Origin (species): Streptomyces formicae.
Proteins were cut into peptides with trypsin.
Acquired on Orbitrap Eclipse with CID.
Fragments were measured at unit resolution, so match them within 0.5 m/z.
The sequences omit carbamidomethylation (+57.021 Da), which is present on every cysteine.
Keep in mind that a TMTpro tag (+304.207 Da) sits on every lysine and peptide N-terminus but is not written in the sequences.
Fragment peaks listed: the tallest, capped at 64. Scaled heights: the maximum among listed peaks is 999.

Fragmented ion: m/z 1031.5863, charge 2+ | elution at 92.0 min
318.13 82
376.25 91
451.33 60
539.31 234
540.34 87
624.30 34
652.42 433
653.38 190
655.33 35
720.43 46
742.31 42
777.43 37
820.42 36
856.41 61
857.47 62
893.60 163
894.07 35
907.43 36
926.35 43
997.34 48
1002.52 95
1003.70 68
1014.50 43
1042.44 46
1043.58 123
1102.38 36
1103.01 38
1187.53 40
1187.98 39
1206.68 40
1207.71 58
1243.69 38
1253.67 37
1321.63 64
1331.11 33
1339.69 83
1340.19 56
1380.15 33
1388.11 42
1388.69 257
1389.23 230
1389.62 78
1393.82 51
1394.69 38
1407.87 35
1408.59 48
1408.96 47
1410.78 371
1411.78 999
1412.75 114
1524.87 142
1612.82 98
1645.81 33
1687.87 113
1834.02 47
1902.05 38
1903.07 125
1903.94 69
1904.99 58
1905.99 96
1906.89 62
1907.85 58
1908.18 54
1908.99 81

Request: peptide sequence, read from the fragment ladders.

Since the precursor at m/z 1031.5863 has charge 2+, its neutral mass is 2061.158 Da.

y series from the C-terminal end, starting value H2O + H+ (19.018):
y1 451.33: +432.31 = K(+304.21)
y3 655.33: +204.00 = a gap (could be F + G, or G + M(+15.99), in either order)
y4 742.31: +86.98 = S
y5 856.41: +114.10 = N
y6 1042.44: +186.03 = W
y? 1410.78: +368.34 = residues left unassigned
Gap between the last y ion and the whole peptide (MH+): 651.39 = residues left unassigned

The b series goes from the N-terminus, and its starting value is a proton (1.007):
b1 376.25: +375.24 = A with the terminal +304.21
b2 539.31: +163.06 = Y
b3 652.42: +113.11 = L/I
b5 820.42: +168.00 = a gap (could be A + P, in either order)
b6 907.43: +87.01 = S
b8 1206.68: +299.25 = a gap (could be L/I + W, in either order)
b10 1407.87: +201.19 = a gap (could be N + S, in either order)
Mass difference, last b ion to MH+ minus H2O: 636.28 = residues left unassigned

Given the precursor mass, the b ion at 907.43 and the y ion at 1042.44 break bonds that are 113.30 apart: L/I

So far the sequence reads AYL[168.00]SLWNS[204.00]K, with masses in place of the unread parts. Any L could be I.

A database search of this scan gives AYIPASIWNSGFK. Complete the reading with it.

168.00 Da is PA, whose residues add up to 168.090.
204.00 Da is GF, whose residues add up to 204.090.
The peptide's calculated mass is 2061.154 Da.

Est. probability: 0.99
Identified fragments:
m/z 451.33: y1 +K
m/z 655.33: y3 +GF
m/z 742.31: y4 +S
m/z 856.41: y5 +N
m/z 1042.44: y6 +W
m/z 1410.78: y10
m/z 376.25: b1 +A
m/z 539.31: b2 +Y
m/z 652.42: b3 +I
m/z 820.42: b5 +PA
m/z 907.43: b6 +S
m/z 1206.68: b8 +IW
m/z 1407.87: b10 +NS
m/z 1393.82: y10-NH3
m/z 1002.52: b7-H2O
m/z 624.30: a3
m/z 540.34: b2 iso1
m/z 653.38: b3 iso1
m/z 1003.70: b7-H2O iso1
m/z 1394.69: y10-NH3 iso1